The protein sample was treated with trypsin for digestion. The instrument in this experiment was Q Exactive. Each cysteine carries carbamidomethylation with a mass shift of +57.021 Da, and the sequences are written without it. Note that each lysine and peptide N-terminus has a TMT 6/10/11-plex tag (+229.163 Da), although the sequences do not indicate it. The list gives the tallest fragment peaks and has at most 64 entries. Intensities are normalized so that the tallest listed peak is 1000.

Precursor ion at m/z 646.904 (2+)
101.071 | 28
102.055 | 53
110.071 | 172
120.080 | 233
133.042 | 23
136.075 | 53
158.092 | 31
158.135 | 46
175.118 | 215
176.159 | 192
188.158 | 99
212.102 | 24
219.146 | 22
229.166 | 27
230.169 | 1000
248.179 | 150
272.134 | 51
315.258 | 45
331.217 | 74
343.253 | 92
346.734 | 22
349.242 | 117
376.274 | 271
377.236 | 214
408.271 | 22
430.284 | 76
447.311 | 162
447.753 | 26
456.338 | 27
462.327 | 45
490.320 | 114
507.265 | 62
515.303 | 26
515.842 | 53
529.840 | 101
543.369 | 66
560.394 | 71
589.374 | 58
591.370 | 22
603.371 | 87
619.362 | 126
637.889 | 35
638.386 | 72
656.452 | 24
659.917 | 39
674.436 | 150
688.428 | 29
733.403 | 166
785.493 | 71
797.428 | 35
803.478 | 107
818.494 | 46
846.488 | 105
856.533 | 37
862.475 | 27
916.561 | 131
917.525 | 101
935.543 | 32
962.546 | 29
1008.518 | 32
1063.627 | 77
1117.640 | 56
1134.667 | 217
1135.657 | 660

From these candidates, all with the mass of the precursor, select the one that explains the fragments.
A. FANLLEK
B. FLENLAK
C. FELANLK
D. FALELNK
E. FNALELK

Answer: B

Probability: 0.99
Interpreted peaks: 102.06 imm. E, 120.08 imm. F, 230.17 whole tag, 349.24 a1, 376.27 y1, 377.24 b1, 430.28 y2-NH3, 447.31 y2, 462.33 a2, 490.32 b2, 543.37 y3-NH3, 560.39 y3, 591.37 a3, 619.36 b3, 637.89 p-H2O^2, 638.39 p-NH3^2, 674.44 y4, 733.40 b4, 803.48 y5, 818.49 a5, 846.49 b5, 916.56 y6, 917.53 b6